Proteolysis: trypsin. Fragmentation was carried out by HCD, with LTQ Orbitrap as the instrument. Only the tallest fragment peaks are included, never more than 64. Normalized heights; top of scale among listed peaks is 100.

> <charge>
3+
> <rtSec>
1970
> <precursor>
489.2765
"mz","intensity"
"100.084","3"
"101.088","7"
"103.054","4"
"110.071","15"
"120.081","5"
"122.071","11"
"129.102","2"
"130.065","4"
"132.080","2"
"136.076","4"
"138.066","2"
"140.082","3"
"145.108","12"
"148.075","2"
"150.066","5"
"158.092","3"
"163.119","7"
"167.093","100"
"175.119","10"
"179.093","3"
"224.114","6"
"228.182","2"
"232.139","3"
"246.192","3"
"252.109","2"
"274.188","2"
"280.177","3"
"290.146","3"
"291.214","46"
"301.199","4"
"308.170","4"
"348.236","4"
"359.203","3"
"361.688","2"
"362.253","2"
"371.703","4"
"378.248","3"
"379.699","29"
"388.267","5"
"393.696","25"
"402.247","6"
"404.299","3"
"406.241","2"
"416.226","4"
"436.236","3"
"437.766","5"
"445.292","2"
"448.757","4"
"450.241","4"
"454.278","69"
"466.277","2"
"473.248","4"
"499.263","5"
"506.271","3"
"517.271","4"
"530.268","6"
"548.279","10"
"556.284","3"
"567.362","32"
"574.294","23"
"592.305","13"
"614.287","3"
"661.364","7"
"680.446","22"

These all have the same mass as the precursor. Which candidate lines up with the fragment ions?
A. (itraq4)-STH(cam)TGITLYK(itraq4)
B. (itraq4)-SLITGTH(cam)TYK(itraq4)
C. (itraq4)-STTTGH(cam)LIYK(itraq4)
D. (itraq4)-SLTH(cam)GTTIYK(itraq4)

(C)

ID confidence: 0.90
Peak annotations:
291.214	y1
454.278	y2
567.362	y3
680.446	y4
437.766	y5²⁺
466.277	y6²⁺
232.139	b1
592.305	b5
393.696	b6²⁺
450.241	b7²⁺
274.188	y1-NH3
416.226	b3-H2O
517.271	b4-H2O
574.294	b5-H2O
406.241	a3
224.114	internal-GH(cam)-CO
252.109	internal-GH(cam)
280.177	internal-H(cam)L-CO
308.170	internal-H(cam)L
110.071	immonium H
136.076	immonium Y
145.108	whole tag